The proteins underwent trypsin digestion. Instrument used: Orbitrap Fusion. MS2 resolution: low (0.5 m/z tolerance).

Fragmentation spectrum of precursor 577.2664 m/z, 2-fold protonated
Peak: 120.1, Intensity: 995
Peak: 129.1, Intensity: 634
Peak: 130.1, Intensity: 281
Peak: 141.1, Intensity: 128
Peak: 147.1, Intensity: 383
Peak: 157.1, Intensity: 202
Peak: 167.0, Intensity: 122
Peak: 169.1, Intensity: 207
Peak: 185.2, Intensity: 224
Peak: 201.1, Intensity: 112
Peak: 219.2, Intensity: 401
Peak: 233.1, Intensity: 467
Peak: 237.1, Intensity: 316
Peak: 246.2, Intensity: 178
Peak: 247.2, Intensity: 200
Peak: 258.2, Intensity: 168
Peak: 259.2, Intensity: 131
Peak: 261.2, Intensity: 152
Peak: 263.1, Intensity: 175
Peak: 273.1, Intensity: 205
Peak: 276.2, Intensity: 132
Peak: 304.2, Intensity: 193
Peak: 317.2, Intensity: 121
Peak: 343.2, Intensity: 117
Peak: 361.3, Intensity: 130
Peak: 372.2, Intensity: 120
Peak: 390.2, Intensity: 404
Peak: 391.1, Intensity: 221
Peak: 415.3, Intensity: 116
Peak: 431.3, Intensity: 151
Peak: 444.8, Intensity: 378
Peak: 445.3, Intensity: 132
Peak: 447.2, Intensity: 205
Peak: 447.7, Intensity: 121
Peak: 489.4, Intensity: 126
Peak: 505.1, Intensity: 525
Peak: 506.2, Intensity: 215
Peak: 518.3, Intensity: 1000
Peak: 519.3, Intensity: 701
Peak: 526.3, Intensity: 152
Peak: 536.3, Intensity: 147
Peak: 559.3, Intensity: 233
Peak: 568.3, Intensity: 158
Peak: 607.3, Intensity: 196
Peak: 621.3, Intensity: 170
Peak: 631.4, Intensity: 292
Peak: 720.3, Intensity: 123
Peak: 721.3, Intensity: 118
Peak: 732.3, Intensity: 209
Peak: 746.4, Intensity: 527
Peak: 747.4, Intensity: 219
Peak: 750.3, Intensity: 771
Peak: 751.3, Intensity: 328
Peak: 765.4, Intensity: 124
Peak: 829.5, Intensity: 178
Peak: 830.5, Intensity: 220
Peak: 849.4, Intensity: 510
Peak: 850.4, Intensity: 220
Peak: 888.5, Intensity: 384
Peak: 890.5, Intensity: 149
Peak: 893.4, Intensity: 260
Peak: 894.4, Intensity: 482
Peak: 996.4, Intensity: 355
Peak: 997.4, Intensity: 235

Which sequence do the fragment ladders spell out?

The neutral mass of the precursor (m/z 577.2664, 2+) is 1152.518 Da.

Beginning at water plus a proton (19.018), read the y ions from the C-terminus:
y1 147.1: +128.1 = K/Q
y2 246.2: +99.1 = V
y3 317.2: +71.0 = A
y4 431.3: +114.1 = N
y5 518.3: +87.0 = S
y6 631.4: +113.1 = L/I
y7 746.4: +115.0 = D
y8 893.4: +147.0 = perhaps F, or M(+15.99)
Last y -> MH+ (whole peptide): 260.1 = a gap (could be E + M, or F + L/I, or L/I + M(+15.99), or P + Y, in either order)

These steps get as far as [260.1][147.0]DLSNAV(K/Q), leaving the gaps open. Each L may be isoleucine.

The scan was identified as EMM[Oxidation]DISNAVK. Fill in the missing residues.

EM weighs 260.083, for the gap of 260.1.
M[Oxidation] weighs 147.035, for the gap of 147.0.
Whole peptide: calculated 1152.515 Da, measured 1152.518.

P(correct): 0.99
Assignments:
129.1 y1-H2O
147.1 y1
233.1 a2
246.2 y2
261.2 b2
317.2 y3
390.2 b3-H2O
431.3 y4
447.2 y8^2+
505.1 b4-H2O
506.2 b4-H2O iso1
518.3 y5
568.3 precursor-H2O^2+
631.4 y6
746.4 y7
747.4 y7 iso1
893.4 y8